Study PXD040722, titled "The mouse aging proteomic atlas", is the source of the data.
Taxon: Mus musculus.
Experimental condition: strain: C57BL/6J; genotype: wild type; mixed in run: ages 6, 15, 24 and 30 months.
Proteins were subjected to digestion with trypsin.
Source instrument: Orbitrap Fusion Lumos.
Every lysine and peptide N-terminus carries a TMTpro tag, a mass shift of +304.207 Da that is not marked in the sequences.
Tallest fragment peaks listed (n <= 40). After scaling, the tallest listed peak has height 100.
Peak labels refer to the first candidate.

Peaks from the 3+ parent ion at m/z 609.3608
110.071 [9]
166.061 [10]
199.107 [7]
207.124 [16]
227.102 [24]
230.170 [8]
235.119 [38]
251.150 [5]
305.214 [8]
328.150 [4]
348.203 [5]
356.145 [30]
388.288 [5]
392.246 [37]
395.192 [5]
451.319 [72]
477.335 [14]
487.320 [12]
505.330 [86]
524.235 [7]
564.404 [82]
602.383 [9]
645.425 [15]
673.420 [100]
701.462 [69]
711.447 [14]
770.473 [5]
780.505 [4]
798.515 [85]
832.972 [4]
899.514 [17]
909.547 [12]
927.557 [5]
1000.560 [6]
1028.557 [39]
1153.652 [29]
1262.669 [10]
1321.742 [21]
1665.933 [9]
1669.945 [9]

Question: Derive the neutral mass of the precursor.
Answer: From (m/z − 1.00728) × 3 we get 1825.061 Da.

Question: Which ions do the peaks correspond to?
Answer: y1 +K (451.319), y2 +L (564.404), y3 +H (701.462), y4 +P (798.515), y5 +E (927.557), y7 +PE (1153.652), y9 +PA (1321.742), b1 +S (392.246), b2 +I (505.330), b3 +P (602.383), b4 +A (673.420), b5 +P (770.473), b6 +E (899.514), b7 +E (1028.557), b9 +PH (1262.669), y4-H2O (780.505), y5-H2O (909.547), b2-H2O (487.320), a2 (477.335), a4 (645.425), a7 (1000.560), PE-CO internal (199.107), PH-CO internal (207.124), PE internal (227.102), PH internal (235.119), HL internal (251.150), PHL internal (348.203), PEE internal (356.145), PAPE internal (395.192), PAPEE internal (524.235), imm(H) (110.071), tag ion (305.214)

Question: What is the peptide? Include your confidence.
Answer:
1. SIPAPEEPHLK | secure

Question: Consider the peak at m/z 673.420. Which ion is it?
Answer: m/z 673.420 is labelled b4, which refers to the first 4 residues (SIPA), charge 1+.